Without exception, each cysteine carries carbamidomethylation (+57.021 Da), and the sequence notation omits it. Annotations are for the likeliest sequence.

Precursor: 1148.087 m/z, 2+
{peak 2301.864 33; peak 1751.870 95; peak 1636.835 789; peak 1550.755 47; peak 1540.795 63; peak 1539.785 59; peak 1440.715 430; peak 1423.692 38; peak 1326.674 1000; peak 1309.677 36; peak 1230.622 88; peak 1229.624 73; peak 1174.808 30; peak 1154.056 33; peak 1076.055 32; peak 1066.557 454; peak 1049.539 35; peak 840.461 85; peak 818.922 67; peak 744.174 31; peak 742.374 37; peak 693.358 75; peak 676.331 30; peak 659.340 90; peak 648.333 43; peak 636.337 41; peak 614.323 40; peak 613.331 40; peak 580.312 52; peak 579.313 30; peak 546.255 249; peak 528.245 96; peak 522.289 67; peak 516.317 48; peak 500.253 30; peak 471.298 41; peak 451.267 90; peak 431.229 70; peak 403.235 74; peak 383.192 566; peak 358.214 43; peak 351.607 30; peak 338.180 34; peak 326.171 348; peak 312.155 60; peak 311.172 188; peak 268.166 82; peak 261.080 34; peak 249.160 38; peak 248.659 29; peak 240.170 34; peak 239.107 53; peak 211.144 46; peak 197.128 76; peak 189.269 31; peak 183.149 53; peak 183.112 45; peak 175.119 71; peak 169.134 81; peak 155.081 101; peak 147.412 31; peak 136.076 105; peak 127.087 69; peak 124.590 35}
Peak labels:
int(GP-CO): 127.087
imm. Y: 136.076
int(GP): 155.081
int(PV-CO): 169.134
y1: 175.119
int(PL-CO): 183.149
int(PV): 197.128
int(PL): 211.144
a2: 249.160
int(GPL): 268.166
int(PVN): 311.172
int(DPV): 312.155
int(PLD): 326.171
y2: 338.180
int(GPLD): 383.192
a4: 403.235
b4: 431.229
y3: 451.267
int(PLDPV): 522.289
y4: 580.312
int(PLDPVN): 636.337
b6: 659.340
y13^2: 818.922
y6: 840.461
b10-NH3: 1049.539
b10: 1066.557
b11: 1229.624
b11 M+1: 1230.622
b12: 1326.674
y11-NH3: 1423.692
y11: 1440.715
y12: 1539.785
y12 M+1: 1540.795
y13: 1636.835
y14: 1751.870
Putative peptide: IYGPLDPVNPYPEFLELYR (very strong)
Modified residues: none | Chemical formula: C111H159N23O30 | Theoretical neutral mass: 2294.1623 Da | Cleavages seen: 13 of 18 | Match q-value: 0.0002 | Protein: Mesoderm-specific transcript homolog protein (MEST, Q5EB52) | Protein's organism: Homo sapiens | Precursor neutral mass: 2294.159 Da | Cleavage: one end was not made by the enzyme

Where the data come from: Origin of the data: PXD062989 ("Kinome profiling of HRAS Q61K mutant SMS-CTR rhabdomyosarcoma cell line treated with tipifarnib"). Sample species: Homo sapiens. Sample details: strain: SMS-CTR; material: rhabdomyosarcoma cell line; genotype: HRAS Q61K mutant; extract: multiplexed kinase inhibitor bead enrichment. Digestion of the proteins employed trypsin. Instrument: Q Exactive HF (fragmentation by HCD).